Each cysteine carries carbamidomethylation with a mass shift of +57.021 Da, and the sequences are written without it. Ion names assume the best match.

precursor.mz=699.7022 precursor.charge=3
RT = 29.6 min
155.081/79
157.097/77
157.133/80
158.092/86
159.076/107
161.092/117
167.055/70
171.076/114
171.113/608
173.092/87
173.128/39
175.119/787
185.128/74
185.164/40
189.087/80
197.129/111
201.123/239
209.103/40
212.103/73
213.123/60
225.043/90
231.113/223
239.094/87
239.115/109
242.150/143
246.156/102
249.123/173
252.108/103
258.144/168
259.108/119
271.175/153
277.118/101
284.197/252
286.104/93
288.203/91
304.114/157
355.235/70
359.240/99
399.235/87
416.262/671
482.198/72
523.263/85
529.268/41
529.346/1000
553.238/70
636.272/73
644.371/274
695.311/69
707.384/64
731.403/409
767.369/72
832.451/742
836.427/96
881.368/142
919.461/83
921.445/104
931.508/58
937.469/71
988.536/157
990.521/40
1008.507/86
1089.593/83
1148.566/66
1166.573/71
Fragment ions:
y1 +R	175.119
y4 +AAV	416.262
y5 +I	529.346
y6 +D	644.371
y7 +S	731.403
y8 +T	832.451
y10 +GV	988.536
y11 +T	1089.593
b2 +AV	171.113
b3 +L	284.197
b4 +A	355.235
b7 +THN	707.384
b8 +E	836.427
b9 +T	937.469
b10 +A	1008.507
b12 +TG	1166.573
y1-17	158.092
y4-17	399.235
b9-18	919.461
b12-18	1148.566
int AT-18	155.081
int GV	157.097
int LA-28	157.133
int TG	159.076
int TS-28	161.092
int TS-18	171.076
int AT	173.092
int VT-28	173.128
int LA	185.128
int TS	189.087
int VT	201.123
int TH	239.115
int AAV	242.150
int HN	252.108
int TGV	258.144
int TSD-18	286.104
int TSD	304.114
int THNE	482.198
Suggested sequence: AVLATHNETATGVTSDIAAVR
ID confidence: 0.99
PTMs: none | Theoretical neutral mass: 2096.0862 Da | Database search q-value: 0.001 | Order taken from the database: A1-V2, T5-N7, A18-V20

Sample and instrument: Urea lysis with sonication, reduction/alkylation, two-step trypsin digestion, high-pH reverse-phase fractionation pooled into four fractions; nanoLC (EASY-nLC 1000) C18 gradient, NSI, Q Exactive Plus data-dependent MS/MS (top 20). Recorded for this sample: organism: bioreactor microbial community (Methylocystis, Pseudoxanthomonas, Meiothermus); treatment: methane with selenate as electron acceptor. Digested with trypsin. Measured on Q Exactive Plus (HCD).